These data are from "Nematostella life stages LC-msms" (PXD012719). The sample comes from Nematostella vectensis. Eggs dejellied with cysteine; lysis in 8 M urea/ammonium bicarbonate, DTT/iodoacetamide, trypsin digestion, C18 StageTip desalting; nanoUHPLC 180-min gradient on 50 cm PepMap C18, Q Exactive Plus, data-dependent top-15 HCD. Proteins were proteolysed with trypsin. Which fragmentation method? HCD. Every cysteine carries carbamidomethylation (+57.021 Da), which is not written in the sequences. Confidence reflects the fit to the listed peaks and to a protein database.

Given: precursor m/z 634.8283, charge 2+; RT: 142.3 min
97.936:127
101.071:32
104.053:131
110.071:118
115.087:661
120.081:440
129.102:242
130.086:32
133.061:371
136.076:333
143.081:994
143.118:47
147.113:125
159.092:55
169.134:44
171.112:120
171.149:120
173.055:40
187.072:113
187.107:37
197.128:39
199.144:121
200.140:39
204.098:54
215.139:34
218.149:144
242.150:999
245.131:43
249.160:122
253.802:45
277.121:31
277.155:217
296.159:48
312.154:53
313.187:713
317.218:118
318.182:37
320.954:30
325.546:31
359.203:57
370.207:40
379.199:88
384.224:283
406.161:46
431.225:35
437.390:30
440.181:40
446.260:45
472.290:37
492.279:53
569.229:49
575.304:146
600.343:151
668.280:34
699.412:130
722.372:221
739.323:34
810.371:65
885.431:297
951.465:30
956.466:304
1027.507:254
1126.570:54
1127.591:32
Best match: (carb)-VVAAYFEEVAK (high, 90%)
Formula: C59H89N13O18
Mass error: -2.2 ppm
Bonds covered: 10 of 10
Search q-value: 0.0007
Precursor neutral mass: 1267.642 Da
Peak assignments: 115.087: a(1), 120.081: immonium F, 129.102: y(1)-H2O, 130.086: y(1)-NH3, 136.076: immonium Y, 143.081: b(1), 143.118: int(VA-CO), 147.113: y(1), 171.112: int(VA), 200.140: y(2)-H2O, 218.149: y(2), 242.150: b(2), 313.187: b(3), 317.218: y(3), 384.224: b(4), 406.161: int(FEE), 440.181: int(YFE), 446.260: y(4), 575.304: y(5), 722.372: y(6), 885.431: y(7), 956.466: y(8), 1027.507: y(9), 1126.570: y(10)